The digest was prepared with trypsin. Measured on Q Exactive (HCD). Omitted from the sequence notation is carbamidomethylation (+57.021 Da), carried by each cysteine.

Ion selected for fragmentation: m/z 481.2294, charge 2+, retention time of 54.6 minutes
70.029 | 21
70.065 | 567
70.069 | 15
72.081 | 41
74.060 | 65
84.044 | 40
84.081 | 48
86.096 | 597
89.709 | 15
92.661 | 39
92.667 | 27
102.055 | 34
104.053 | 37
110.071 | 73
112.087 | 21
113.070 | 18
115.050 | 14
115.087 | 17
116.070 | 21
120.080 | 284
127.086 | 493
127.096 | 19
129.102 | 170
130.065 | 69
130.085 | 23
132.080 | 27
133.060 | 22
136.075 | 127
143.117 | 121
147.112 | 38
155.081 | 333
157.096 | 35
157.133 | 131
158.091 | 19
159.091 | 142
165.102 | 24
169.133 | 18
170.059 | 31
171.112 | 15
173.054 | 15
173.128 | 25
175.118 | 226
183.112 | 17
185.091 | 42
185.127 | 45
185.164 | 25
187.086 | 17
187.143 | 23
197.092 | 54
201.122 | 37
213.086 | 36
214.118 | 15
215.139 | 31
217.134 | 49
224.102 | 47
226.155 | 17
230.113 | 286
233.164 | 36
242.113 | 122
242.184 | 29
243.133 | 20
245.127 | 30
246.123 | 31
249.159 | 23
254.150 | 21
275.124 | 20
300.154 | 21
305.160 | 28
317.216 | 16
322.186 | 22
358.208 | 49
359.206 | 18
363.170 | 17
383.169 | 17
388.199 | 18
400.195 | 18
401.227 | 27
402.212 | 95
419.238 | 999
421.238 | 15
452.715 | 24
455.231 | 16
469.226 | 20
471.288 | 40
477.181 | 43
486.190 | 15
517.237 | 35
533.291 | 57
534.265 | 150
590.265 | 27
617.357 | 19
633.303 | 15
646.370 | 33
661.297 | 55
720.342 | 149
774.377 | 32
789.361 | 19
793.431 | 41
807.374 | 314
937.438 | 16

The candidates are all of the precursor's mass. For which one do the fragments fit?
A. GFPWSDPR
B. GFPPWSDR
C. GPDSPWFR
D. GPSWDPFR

Answer: D
Compare the matched b and y ions: 2 for A, 2 for B, 5 for C and 9 for D.

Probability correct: 99%
Explained peaks: 70.065 Imm-P, 112.087 Imm-R-NH3, 120.080 Imm-F, 127.086 a2, 155.081 b2, 157.096 internal PS-CO, 158.091 y1-NH3, 159.091 Imm-W, 175.118 y1, 185.091 internal PS, 213.086 internal DP, 214.118 a3, 217.134 internal PF-CO, 224.102 b3-H2O, 242.113 b3, 245.127 internal PF, 305.160 y2-NH3, 322.186 y2, 401.227 y3-H2O, 402.212 y3-NH3, 419.238 y3, 452.715 y7++, 517.237 y4-NH3, 534.265 y4, 720.342 y5, 789.361 y6-H2O, 807.374 y6